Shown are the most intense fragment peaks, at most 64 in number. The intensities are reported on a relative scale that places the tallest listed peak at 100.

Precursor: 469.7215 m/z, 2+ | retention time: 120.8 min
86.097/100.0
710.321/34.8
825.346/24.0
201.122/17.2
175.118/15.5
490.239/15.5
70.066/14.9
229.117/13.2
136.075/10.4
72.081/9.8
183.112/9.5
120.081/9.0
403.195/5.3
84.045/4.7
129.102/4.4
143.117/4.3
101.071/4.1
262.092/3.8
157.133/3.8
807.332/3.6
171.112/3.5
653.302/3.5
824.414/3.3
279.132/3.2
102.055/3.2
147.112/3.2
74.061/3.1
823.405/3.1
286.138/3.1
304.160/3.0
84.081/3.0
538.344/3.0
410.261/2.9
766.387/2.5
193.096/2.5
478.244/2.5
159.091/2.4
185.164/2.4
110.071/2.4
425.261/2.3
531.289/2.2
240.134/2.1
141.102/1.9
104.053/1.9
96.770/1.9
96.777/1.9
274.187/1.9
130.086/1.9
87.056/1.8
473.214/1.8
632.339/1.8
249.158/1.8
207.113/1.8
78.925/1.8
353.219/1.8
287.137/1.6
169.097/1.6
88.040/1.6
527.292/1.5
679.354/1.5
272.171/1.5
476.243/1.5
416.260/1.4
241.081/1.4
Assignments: 175.118: y1 +R; 304.160: y2 +E; 490.239: y3 +W; 653.302: y4 +Y; 710.321: y5 +G; 825.346: y6 +D; 229.117: b2 +LD; 286.138: b3 +G; 287.137: y2-NH3; 473.214: y3-NH3; 807.332: y6-H2O; 201.122: a2; 84.045: Imm-E-H2O; 86.097: Imm-L/I; 88.040: Imm-D; 102.055: Imm-E; 136.075: Imm-Y; 159.091: Imm-W
Suggested sequence: LDGYWER
Confidence: uncertain
Not ruled out: IDGYWER [uncertain]
I/L variants: identical fragment masses.
Measured neutral mass: 937.428 Da

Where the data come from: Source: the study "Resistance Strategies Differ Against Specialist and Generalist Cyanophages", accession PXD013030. The sample: organism: Synechococcus; treatment: cyanophage infection. Peptides were generated by digestion with trypsin. The measurements used Q Exactive as the mass spectrometer and HCD for fragmentation.